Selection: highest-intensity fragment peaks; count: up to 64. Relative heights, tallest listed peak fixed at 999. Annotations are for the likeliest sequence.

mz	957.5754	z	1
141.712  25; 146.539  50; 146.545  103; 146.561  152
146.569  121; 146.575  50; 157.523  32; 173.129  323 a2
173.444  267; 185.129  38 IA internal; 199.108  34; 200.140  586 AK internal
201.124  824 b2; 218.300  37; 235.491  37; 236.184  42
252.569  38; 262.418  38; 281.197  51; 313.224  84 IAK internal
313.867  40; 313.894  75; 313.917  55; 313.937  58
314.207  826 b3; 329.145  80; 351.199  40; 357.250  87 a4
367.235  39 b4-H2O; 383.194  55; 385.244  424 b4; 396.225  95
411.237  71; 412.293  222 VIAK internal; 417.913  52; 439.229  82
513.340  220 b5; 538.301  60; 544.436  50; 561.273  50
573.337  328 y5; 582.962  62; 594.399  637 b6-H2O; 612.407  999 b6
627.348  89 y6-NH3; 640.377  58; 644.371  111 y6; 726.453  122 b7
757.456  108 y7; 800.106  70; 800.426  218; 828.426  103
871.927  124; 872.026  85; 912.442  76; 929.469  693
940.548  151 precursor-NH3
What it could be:
* TVIAKVNNV 0.99
PTMs: none
Precursor mass error: +2.8 ppm
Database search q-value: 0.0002
Order not fixed by the main ion series: T1-V2, N8-V9

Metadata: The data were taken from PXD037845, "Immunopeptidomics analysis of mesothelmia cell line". The sample is from Homo sapiens. Measurement was carried out with no protease digestion. The instrument was Orbitrap Fusion.